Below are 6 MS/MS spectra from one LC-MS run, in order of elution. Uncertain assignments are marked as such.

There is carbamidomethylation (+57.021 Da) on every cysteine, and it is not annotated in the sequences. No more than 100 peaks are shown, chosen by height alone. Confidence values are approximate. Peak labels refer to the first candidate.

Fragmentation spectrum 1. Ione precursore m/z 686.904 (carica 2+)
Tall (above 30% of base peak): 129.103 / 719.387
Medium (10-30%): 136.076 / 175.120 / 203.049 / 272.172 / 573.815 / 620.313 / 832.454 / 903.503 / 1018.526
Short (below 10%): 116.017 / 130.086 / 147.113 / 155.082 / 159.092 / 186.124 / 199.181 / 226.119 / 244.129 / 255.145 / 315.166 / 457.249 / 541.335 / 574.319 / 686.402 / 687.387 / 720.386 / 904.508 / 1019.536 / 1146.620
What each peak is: 136.076 = immonium Y, 175.120 = y1, 199.181 = a2, 226.119 = int QP, 244.129 = int KD, 255.145 = y2-NH3, 272.172 = y2, 315.166 = int KDA, 457.249 = y4, 541.335 = b5, 573.815 = y10^2, 574.319 = y10^2+i, 620.313 = y5, 719.387 = y6, 720.386 = y6+i, 832.454 = y7, 903.503 = y8, 904.508 = y8+i, 1018.526 = y9, 1019.536 = y9+i, 1146.620 = y10
Putative peptide: LLKDAIVYGQPR
Conf.: confident, 99%
Monoisotopic mass: 1371.7874 Da; Share of listed intensity explained: 63%; Residues whose order the peaks leave open: G9-Q10

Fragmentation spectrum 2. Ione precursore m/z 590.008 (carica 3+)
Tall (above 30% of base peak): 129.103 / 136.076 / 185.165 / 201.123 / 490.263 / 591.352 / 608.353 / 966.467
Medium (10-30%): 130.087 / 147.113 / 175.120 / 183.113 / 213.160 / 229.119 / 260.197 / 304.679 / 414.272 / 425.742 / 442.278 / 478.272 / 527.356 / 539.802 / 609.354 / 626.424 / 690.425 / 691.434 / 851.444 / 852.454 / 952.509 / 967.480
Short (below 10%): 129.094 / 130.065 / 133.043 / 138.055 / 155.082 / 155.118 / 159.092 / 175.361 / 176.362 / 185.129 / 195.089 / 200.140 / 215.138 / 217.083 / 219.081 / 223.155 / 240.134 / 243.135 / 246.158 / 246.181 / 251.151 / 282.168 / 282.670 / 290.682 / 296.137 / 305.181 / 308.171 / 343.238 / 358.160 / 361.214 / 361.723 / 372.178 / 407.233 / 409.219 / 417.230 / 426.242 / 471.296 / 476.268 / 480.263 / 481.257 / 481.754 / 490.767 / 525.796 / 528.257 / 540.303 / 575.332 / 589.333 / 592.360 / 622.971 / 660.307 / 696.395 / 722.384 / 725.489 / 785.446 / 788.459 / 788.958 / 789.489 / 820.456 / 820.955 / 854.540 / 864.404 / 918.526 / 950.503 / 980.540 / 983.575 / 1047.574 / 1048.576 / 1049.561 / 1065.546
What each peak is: 129.103 = y1-H2O, 130.087 = y1-NH3, 147.113 = y1, 183.113 = b2-NH3, 200.140 = b2, 260.197 = y2, 296.137 = int TGH, 304.679 = b6^2, 305.181 = b6^2+i, 308.171 = int GHL, 358.160 = int EEV, 372.178 = int LEE, 407.233 = y3, 409.219 = int LTGH, 414.272 = b4, 417.230 = b8-NH3^2, 425.742 = b8^2, 426.242 = b8^2+i, 471.296 = b5, 478.272 = y4, 481.257 = b9-H2O^2, 481.754 = b9-NH3^2, 490.263 = b9^2, 490.767 = b9^2+i, 527.356 = y5-CH4SO, 539.802 = b10^2, 540.303 = b10^2+i, 608.353 = b6, 609.354 = b6+i, 626.424 = y6-CH4SO, 690.425 = y6, 691.434 = y6+i, 725.489 = y7-CH4SO, 788.459 = y15-CH4SO^2, 788.958 = y15-CH4SO^2+i, 789.489 = y7, 820.456 = y15^2, 820.955 = y15^2+i, 854.540 = y8-CH4SO, 918.526 = y8, 983.575 = y9-CH4SO, 1047.574 = y9, 1048.576 = y9+i
Putative peptide: KALTGHLEEVVLAM(+15.99)LK
Conf.: confident, 99%
Monoisotopic mass: 1766.9964 Da; Share of listed intensity explained: 51%; Organism: Mus musculus; Residues whose order the peaks leave open: L3-T4, V11-L12

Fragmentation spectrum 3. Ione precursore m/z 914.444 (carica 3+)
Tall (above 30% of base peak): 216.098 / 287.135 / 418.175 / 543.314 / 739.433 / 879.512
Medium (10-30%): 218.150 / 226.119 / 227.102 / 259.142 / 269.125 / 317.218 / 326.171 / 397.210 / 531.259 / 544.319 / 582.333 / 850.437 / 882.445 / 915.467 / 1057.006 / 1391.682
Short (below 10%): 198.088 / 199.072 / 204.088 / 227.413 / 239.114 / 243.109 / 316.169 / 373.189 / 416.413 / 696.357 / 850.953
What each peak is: 198.088 = b2-H2O, 199.072 = b2-NH3, 216.098 = b2, 218.150 = y2, 226.119 = int PQ, 227.102 = int PE, 259.142 = a3, 269.125 = b3-H2O, 287.135 = b3, 316.169 = int AML, 317.218 = y3, 326.171 = int VPE, 373.189 = int LVC, 397.210 = int PEVA, 418.175 = b4, 531.259 = b5, 543.314 = y5, 544.319 = y5+i, 696.357 = y13^2, 739.433 = y7, 882.445 = y16^2
Putative peptide: NTAMLVCSTPQFPHGVM(+15.99)DPVPEVAK
Conf.: fairly confident, 90%
Monoisotopic mass: 2740.3023 Da; Share of listed intensity explained: 77%; Organism: Mus musculus; Residues whose order the peaks leave open: N1-T2, V6-T9, P10-F12, P13-D18, P19-V20, P21-E22, A24-K25

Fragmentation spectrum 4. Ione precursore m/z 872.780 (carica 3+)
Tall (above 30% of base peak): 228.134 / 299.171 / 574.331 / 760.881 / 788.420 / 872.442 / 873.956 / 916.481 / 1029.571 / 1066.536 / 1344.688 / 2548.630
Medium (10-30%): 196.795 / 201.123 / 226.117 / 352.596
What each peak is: 228.134 = b2, 299.171 = b3, 574.331 = y5, 788.420 = y7, 916.481 = y8, 1029.571 = y9, 1066.536 = y19^2, 1344.688 = y11
Putative peptide: INAWTAQSNSAKEWLQVDLGTQR
Conf.: fairly confident, 90%
Monoisotopic mass: 2615.3092 Da; Share of listed intensity explained: 65%; Organism: Mus musculus; Residues whose order the peaks leave open: I1-N2, T5-K12, E13-W14, V17-D18, L19-R23

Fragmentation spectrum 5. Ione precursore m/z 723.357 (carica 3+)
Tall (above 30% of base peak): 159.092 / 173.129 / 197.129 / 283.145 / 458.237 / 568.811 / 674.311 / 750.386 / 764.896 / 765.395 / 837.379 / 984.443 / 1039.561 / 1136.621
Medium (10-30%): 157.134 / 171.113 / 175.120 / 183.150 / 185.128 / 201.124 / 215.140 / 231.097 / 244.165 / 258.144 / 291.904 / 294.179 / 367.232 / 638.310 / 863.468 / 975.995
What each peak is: 173.129 = a2, 201.124 = b2, 231.097 = y2, 258.144 = b3, 458.237 = y4, 674.311 = y6, 837.379 = y7, 984.443 = y8
Putative peptide: TVGLGDAISAEGLFYSEARPD
Conf.: fairly confident, 90%
Monoisotopic mass: 2167.0433 Da; Share of listed intensity explained: 36%; Organism: Mus musculus; Residues whose order the peaks leave open: T1-V2, L4-L13, S16-E17, A18-R19, P20-D21

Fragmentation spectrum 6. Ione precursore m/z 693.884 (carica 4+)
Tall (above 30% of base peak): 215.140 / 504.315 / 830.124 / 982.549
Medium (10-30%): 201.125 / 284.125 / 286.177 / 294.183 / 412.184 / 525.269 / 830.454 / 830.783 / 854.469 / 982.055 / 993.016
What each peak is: 215.140 = b2, 284.125 = int PGE, 286.177 = b3, 294.183 = y2, 412.184 = int PGEQ, 504.315 = y4, 525.269 = int PGEQI, 982.055 = y15^2, 982.549 = y15^2+i
Putative peptide: TIAPGEQIWEIRKDQLLYNPLFK
Conf.: tentative, 60%

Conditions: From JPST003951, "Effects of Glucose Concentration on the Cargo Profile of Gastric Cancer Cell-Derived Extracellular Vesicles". organism=Mus musculus. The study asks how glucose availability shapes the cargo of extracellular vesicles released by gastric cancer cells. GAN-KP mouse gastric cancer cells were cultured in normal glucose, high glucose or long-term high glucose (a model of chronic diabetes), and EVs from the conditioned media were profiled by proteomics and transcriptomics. Sample conditions: strain: GAN-KP gastric cancer cells; material: extracellular vesicles from conditioned medium. The protease here was trypsin. Acquisition instrument: Q Exactive.